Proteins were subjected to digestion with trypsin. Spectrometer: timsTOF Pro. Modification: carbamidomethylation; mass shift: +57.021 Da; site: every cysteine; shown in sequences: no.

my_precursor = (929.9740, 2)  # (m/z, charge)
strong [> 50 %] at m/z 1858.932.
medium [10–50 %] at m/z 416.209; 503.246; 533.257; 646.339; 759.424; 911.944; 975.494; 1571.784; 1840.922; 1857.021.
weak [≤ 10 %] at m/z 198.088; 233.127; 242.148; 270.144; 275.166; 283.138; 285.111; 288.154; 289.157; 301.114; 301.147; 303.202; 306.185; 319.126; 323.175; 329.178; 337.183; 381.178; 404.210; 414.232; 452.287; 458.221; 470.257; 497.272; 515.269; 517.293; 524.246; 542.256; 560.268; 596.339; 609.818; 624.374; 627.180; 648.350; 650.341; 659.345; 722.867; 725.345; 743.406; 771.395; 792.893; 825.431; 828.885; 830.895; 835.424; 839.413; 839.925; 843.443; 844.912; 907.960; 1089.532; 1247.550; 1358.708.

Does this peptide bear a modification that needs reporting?
No.

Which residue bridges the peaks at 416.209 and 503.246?
The observed gap, 87.037, agrees with the residue mass of serine (S), 87.032.

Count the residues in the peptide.
A total of 17 residues.

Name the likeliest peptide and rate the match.
SSLQSGPLNSELLEEQK, very strong, 99%

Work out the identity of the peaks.
mz,ion
1858.93,precursor+
533.26,y4+
1571.78,y14+
646.34,y5+
759.42,y6+
503.25,b5+
975.49,y8+
416.21,b4+
542.26,b6-H2O+
560.27,b6+
404.21,y3+
270.14,b3-H2O+
1089.53,y9+
275.17,y2+
288.15,b3+
329.18,SLQ internal
650.34,y11++

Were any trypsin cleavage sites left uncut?
Missed sites: 0.

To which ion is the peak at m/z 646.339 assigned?
At m/z 646.339 the ion is y5+, which denotes the last 5 residues (LEEQK), charge 1+.

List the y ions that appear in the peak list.
y2, y3, y4, y5, y6, y8, y9, y11 and y14.